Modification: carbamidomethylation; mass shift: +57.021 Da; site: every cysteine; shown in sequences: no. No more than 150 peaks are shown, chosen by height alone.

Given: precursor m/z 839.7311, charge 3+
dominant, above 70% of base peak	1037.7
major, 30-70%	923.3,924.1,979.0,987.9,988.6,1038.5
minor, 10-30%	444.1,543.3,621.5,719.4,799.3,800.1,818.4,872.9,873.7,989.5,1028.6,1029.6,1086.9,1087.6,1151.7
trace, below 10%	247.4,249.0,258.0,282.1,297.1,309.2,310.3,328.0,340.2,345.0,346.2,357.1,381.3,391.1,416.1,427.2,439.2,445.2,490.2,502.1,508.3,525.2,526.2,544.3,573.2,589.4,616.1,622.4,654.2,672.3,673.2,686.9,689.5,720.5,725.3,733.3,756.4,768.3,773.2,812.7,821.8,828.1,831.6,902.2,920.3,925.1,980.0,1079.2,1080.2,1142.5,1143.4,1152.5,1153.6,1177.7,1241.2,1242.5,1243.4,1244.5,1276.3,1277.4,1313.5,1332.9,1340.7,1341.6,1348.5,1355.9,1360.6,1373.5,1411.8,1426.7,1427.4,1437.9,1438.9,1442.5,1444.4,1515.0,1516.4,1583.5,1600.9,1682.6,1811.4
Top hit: SQEVVETM[+15.9949]CPVPAAATSNVHM[+15.9949]VK
Reliability: confident
Modifications: oxidation on M8 and oxidation on M21; Calculated mass: 2516.1709 Da; Backbone bonds with an ion: 10 of 22; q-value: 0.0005; Protein match: KN motif and ankyrin repeat domain-containing protein 2 (KANK2, Q63ZY3); Location: 381-403; Precursor neutral mass: 2516.171 Da; Order not fixed by the main ion series: S1-Q2, P10-V11, A13-K23
Ions assigned: 345.0 [b3], 427.2 [b4-17], 444.1 [b4], 445.2 [b4 isotope], 525.2 [b5-18], 526.2 [b5-18 isotope], 543.3 [b5], 544.3 [b5 isotope], 573.2 [y11^2], 621.5 [y12^2], 654.2 [b6-18], 672.3 [b6], 673.2 [b6 isotope], 719.4 [y14^2], 756.4 [b7-17], 768.3 [y21^3], 773.2 [b7], 799.3 [y15^2], 872.9 [y16^2], 902.2 [b8-18], 920.3 [b8], 923.3 [y17^2], 979.0 [y18-18^2], 987.9 [y18^2], 1028.6 [y19-18^2], 1037.7 [y19^2], 1086.9 [y20^2], 1142.5 [y21-18^2], 1151.7 [y21^2], 1276.3 [b11], 1277.4 [b11 isotope]

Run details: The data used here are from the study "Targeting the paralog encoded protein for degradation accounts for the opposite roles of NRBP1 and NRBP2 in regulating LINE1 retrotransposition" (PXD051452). Origin (species): Homo sapiens. Sample conditions: strain: MCF-7; material: cells; extract: immunoprecipitate, in-gel trypsin digest. The peptides result from digestion with trypsin. Fragments were measured at unit resolution, so match them within 0.5 m/z.